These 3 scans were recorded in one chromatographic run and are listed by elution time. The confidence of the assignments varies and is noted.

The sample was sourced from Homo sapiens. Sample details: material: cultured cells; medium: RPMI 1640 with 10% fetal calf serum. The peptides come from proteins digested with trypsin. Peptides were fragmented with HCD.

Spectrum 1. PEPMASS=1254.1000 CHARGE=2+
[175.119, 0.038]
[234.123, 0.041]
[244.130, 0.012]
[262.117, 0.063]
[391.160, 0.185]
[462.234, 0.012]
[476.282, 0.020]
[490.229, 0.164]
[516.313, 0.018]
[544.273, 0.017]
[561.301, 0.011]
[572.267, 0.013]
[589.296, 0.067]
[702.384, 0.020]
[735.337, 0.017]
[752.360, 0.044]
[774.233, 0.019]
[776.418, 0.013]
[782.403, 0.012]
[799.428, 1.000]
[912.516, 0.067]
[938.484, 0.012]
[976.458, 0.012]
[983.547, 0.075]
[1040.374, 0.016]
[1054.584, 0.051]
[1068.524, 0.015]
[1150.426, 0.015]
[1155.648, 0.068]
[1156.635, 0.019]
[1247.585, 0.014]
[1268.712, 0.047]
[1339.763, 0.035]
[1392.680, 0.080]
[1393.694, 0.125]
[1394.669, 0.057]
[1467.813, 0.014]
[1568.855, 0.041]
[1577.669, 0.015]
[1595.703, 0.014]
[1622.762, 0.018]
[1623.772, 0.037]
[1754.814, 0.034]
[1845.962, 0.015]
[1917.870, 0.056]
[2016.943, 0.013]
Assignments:
  175.119 y1 +R
  476.282 y4 +SLT
  702.384 y6 +PE
  799.428 y7 +P
  912.516 y8 +I
  983.547 y9 +A
  1054.584 y10 +A
  1155.648 y11 +T
  1268.712 y12 +L
  1339.763 y13 +A
  1467.813 y14 +Q
  1568.855 y15 +T
  782.403 y7-NH3
  776.418 y15-NH3^2
  774.233 b7-NH3
  1150.426 b10-NH3
  1577.669 b15-NH3
  244.130 internal TAA
  391.160 internal NEF
Putative peptide: ANC[+57.0215]SDNEFTQALTAAIPPESLTR at M+1 (favoured, 80%); else anything else (outside chance, 20%)

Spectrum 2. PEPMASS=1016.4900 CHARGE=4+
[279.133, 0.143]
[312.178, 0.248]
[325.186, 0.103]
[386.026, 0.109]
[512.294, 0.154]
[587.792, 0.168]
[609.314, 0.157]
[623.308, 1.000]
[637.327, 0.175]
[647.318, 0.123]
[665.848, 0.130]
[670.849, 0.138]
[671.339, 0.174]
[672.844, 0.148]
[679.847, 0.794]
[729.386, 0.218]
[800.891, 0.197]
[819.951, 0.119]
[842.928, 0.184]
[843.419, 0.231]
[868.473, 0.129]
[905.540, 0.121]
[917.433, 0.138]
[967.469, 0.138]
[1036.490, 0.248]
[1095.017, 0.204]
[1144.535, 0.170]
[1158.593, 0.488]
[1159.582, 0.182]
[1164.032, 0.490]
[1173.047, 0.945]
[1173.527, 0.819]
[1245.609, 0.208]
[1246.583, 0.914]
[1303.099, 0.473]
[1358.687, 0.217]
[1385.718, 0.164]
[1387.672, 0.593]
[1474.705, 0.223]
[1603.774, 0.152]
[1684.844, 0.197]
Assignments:
  312.178 y2 +HR
  512.294 y4 +TV
  1158.593 y9
  637.327 y10^2 +D
  1387.672 y12 +GG
  1474.705 y13 +S
  1684.844 y15 +PL
  842.928 y15^2
  1036.490 y19^2
  1144.535 y21^2 +TD
  1173.047 y22^2 +G
  1246.583 y23^2 +F
  1303.099 y24^2 +L
  587.792 b10^2
  1245.609 b11 +A
  623.308 b11^2
  1358.687 b12 +L
  679.847 b12^2
  729.386 b13^2 +V
  1164.032 y22-H2O^2
  670.849 b12-H2O^2
  671.339 b12-NH3^2
  325.186 internal NPL
Putative peptide: QVFAENKDEIALVLFGTDGTDNPLSGGDQYQNITVHR at M+1 (probable, 90%)
Calculated mass: 4060.9767 Da
Backbone bonds with an ion: 15 of 36
Protein match: X-ray repair cross-complementing protein 5 (XRCC5, P13010)
Residues whose order the peaks leave open: Q1-I10, T17-D18, G19-N22, P23-L24, Q29-I33, T34-V35, H36-R37

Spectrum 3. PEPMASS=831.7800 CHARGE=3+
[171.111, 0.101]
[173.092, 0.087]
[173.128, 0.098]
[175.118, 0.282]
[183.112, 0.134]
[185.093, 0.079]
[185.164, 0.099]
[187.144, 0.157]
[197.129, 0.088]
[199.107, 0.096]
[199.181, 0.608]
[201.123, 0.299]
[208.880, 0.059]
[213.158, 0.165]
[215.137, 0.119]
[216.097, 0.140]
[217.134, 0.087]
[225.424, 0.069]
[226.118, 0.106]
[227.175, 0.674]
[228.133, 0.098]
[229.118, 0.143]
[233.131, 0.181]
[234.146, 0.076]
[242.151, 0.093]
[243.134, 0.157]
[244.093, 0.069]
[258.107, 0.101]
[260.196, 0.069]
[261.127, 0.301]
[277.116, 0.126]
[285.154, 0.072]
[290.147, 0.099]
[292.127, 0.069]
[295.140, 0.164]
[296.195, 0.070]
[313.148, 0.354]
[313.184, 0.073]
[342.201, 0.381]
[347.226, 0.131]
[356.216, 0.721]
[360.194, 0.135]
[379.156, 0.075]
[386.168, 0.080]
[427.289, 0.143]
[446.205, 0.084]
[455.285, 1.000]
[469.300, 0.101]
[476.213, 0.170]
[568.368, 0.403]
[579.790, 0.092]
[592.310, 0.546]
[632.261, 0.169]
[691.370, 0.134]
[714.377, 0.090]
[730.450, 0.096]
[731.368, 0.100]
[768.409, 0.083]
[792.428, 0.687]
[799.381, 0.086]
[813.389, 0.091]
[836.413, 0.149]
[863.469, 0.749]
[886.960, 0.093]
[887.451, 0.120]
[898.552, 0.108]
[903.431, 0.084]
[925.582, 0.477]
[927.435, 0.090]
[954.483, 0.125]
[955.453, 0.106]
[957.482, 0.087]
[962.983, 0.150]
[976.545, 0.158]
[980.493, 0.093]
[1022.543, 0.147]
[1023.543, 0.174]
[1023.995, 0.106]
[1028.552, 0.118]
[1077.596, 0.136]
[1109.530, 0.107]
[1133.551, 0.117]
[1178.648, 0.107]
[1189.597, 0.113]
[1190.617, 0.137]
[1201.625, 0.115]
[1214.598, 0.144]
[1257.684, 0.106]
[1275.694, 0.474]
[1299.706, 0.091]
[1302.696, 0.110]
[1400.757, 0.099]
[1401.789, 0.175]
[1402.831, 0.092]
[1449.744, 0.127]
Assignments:
  234.146 y2 +SK
  347.226 y3 +L
  592.310 y5 +MN
  691.370 y6 +V
  792.428 y7 +T
  863.469 y8 +A
  976.545 y9 +I
  1077.596 y10 +T
  1178.648 y11 +T
  1275.694 y12 +P
  1449.744 y14 +SS
  962.983 y18^2
  227.175 b2 +LL
  356.216 b3 +E
  455.285 b4 +V
  568.368 b5 +I
  1257.684 y12-H2O
  954.483 y18-NH3^2
  199.181 a2
  427.289 a4
  171.111 internal PT-CO
  173.092 internal AT
  173.128 internal TV-CO
  183.112 internal TV-H2O
  185.093 internal PS
  185.164 internal VI-CO
  187.144 internal TI-CO
  197.129 internal TI-H2O
  199.107 internal PT
  201.123 internal TV
  213.158 internal VI
  215.137 internal TI
  216.097 internal SQ
  228.133 internal NL
  229.118 internal EV
  243.134 internal LE
  292.127 internal QY
  295.140 internal PSQ-H2O
  313.148 internal PSQ
  342.201 internal LEV
  446.205 internal TVMN
  476.213 internal PSQY
Putative peptide: LLEVIPSQYSSPTTIATVMNLSK at M+1 (probable, 90%)
Calculated mass: 2491.3244 Da
Backbone bonds with an ion: 15 of 22
Protein match: Peroxisomal bifunctional enzyme (EHHADH, Q08426)
Residues whose order the peaks leave open: P6-Y9, M19-N20, S22-K23